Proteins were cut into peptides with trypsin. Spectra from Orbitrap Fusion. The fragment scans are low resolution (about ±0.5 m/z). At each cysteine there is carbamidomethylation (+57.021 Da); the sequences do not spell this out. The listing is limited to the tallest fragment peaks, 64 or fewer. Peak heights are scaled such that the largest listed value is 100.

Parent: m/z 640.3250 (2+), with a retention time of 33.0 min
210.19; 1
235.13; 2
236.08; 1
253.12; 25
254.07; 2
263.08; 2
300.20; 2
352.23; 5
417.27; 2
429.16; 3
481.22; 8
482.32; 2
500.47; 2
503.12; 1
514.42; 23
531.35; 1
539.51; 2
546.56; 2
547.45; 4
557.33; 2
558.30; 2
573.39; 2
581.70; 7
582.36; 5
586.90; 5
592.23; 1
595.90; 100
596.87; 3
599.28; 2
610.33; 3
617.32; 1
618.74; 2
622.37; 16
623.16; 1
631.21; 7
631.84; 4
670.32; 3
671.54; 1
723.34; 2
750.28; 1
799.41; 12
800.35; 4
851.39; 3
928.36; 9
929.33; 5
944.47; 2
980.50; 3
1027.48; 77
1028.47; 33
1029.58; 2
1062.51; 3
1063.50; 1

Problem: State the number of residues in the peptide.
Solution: The peptide has 11 residues.

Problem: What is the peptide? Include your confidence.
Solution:
1. DALEKIEEVYA (confident, 99%)

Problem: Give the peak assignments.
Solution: 253.12 y(2); 352.23 y(3); 481.22 y(4); 610.33 y(5); 851.39 y(7); 980.50 y(8); 547.45 y(9) 2+; 429.16 b(4); 557.33 b(5); 670.32 b(6); 799.41 b(7); 928.36 b(8); 1027.48 b(9); 514.42 b(9) 2+; 595.90 b(10) 2+; 631.21 parent-H2O 2+; 482.32 y(4) isotope; 800.35 b(7) isotope; 929.33 b(8) isotope; 1028.47 b(9) isotope

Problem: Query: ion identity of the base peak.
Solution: Ion: b(10) 2+. m/z: 595.90. Corresponds to the first 10 residues (DALEKIEEVY), charge 2+.

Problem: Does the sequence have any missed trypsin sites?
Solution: missed=1; after K5.